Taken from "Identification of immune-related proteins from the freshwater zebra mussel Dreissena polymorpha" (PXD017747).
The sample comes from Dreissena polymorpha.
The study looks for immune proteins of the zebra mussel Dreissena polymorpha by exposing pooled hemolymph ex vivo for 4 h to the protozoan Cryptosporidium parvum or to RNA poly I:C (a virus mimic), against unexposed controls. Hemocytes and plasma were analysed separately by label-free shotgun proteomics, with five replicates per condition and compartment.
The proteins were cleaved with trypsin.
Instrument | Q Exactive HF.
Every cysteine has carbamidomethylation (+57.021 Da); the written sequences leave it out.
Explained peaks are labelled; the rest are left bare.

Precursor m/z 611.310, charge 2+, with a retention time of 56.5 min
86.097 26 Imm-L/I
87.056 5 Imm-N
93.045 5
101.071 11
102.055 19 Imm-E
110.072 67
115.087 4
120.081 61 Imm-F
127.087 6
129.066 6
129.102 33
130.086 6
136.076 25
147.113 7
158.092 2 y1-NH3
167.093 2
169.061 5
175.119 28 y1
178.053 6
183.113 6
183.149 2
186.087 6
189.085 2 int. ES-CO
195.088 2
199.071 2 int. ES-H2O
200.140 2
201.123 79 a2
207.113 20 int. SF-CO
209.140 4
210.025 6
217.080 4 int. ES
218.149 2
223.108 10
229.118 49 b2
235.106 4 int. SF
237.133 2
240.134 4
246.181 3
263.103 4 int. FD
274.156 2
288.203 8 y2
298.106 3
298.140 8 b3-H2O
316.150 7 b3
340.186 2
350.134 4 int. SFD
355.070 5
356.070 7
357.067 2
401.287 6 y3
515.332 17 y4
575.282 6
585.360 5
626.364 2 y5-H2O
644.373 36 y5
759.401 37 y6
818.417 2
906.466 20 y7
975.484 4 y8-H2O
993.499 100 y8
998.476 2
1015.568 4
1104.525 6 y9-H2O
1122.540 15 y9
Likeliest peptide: VESFDENLIR (99%)
Explained intensity: 68%
Backbone bonds with an ion: 9 of 9
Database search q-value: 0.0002
Source protein: E1 ubiquitin-activating enzyme (DPMN_121144, A0A9D4JP70)